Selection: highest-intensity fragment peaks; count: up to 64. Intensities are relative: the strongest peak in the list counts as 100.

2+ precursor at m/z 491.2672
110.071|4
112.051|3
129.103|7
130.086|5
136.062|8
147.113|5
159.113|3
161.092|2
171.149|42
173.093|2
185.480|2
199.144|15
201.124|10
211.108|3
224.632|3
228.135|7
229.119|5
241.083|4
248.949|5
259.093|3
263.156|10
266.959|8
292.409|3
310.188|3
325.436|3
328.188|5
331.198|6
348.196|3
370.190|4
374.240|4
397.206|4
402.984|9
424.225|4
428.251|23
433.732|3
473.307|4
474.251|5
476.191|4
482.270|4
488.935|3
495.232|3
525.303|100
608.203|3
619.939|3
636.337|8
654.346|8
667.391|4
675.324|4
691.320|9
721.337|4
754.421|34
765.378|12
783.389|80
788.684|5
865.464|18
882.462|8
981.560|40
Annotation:
- 147.11: y(1)
- 331.20: y(3)
- 428.25: y(4)
- 525.30: y(5)
- 263.16: y(5)(2+)
- 654.35: y(6)
- 783.39: y(7)
- 882.46: y(8)
- 199.14: b(2)
- 328.19: b(3)
- 129.10: y(1)-18
- 130.09: y(1)-17
- 636.34: y(6)-18
- 765.38: y(7)-18
- 171.15: a(2)
- 201.12: int. VE-28
- 211.11: int. VE-18
- 229.12: int. VE
- 241.08: int. EE-18
- 259.09: int. EE
Candidate peptides: {"VVEEPPPSK": "99%"}
Error: +2.0 ppm
Explained intensity: 61%
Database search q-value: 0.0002
Protein: Cyclin-dependent kinase 12 (CDK12, Q9NYV4)
Location: 1056-1064
Protein's organism: Homo sapiens
Measured neutral mass: 980.520 Da
Stretches of unproven order: P7-S8

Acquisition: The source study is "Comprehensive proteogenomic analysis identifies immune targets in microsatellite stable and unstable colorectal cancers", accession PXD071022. The sample comes from Homo sapiens. Experimental condition: material: primary tumor tissue (colon); clinical group: gastrointestinal stromal tumor; extract: HLA class I peptides (W6/32 immunoprecipitation). A protease was not used on the sample before the peptides were measured. Instrument for these spectra: Orbitrap Ascend.